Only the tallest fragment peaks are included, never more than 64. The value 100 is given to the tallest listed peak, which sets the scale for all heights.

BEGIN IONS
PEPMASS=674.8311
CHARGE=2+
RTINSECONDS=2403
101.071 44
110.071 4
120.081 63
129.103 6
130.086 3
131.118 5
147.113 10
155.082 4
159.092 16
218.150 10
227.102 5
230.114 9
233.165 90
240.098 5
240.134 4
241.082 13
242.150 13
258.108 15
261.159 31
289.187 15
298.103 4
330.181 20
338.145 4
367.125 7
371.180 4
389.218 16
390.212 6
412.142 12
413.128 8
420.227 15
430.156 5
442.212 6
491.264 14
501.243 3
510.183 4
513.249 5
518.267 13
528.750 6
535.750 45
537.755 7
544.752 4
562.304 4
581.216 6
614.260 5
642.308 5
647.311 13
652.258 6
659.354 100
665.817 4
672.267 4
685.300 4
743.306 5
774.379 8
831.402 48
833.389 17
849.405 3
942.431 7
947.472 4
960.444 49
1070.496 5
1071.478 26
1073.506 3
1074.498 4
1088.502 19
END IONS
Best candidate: FLQEGDPAAMAAK [99%]
Mods: none
Elemental formula: C59H93N15O19S
Mass error: -1.2 ppm
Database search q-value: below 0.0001
Protein: Arginine--tRNA ligase (argS, A1B373)
Position in protein: 542-554
Precursor neutral mass: 1347.648 Da
Order taken from the database: F1-L2
Fragment matches: y1 +K at 147.113, y2 +A at 218.150, y3 +A at 289.187, y4 +M at 420.227, y5 +A at 491.264, y6 +A at 562.304, y7 +P at 659.354, y7^2 at 330.181, y8 +D at 774.379, y9 +G at 831.402, y10 +E at 960.444, y11 +Q at 1088.502, y11^2 at 544.752, b2 +FL at 261.159, b3 +Q at 389.218, y1-H2O at 129.103, y1-NH3 at 130.086, y10-H2O at 942.431, y11-H2O at 1070.496, y11-NH3 at 1071.478, y11-H2O^2 at 535.750, a2 at 233.165, int QE-CO at 230.114, int QE-H2O at 240.098, int PAA at 240.134, int LQ at 242.150, int QE at 258.108, int QEGD at 430.156, int PAAMA at 442.212, int PAAMAA at 513.249, immonium Q at 101.071, immonium F at 120.081

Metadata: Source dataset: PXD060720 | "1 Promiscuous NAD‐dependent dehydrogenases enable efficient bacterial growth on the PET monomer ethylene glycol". Source species: Paracoccus denitrificans SD1. Recorded for this sample: material: cells. Protein cleavage by trypsin. Note that the data were acquired on Orbitrap Exploris 480 with HCD fragmentation.